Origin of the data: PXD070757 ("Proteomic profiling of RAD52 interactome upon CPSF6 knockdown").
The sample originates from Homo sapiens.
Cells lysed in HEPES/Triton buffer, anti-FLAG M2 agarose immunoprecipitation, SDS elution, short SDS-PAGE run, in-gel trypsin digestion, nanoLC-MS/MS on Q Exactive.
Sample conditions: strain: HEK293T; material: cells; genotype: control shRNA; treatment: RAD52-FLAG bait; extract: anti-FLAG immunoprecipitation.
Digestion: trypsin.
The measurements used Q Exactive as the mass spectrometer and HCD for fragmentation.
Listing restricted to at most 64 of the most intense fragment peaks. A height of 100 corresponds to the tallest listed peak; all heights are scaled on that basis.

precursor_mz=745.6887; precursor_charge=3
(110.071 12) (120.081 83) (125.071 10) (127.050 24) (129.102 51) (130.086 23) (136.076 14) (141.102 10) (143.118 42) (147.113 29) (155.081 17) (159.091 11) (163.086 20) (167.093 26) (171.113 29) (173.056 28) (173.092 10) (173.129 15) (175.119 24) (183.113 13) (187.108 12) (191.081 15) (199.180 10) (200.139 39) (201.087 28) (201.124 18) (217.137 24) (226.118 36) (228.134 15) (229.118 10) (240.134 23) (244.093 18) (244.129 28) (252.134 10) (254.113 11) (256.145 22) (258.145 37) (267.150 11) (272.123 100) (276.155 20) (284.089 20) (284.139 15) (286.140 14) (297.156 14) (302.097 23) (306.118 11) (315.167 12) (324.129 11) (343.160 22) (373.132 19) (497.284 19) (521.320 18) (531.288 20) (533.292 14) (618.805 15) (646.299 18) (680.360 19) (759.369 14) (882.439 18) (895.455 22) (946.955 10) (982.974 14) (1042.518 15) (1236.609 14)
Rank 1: GDVAEGDLIEH(cam)FSQFGTVEK
Assignment confidence: 0.90
Formula: C98H147N25O35
Mass error: -2.2 ppm
Explained intensity: 49%
Bond coverage: 11 of 19
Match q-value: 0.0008
Protein match: Heterogeneous nuclear ribonucleoprotein A0 (HNRNPA0, Q13151)
Position in protein: 107-126
Taxon: Homo sapiens
Measured neutral mass: 2234.044 Da
Marked peaks:
110.071,immonium H
120.081,immonium F
129.102,y1-H2O
130.086,y1-NH3
147.113,y1
173.056,b2
244.129,a3
254.113,b3-H2O
258.145,y2-H2O
267.150,y5(2+)
272.123,b3
276.155,y2
284.089,EGD-H2O internal
286.140,DVA internal
302.097,EGD internal
315.167,a4
343.160,b4
373.132,AEGD internal
533.292,y5
618.805,y10(2+)
680.360,y6
882.439,y15(2+)
895.455,y8
946.955,y16(2+)
1042.518,y9
1236.609,y10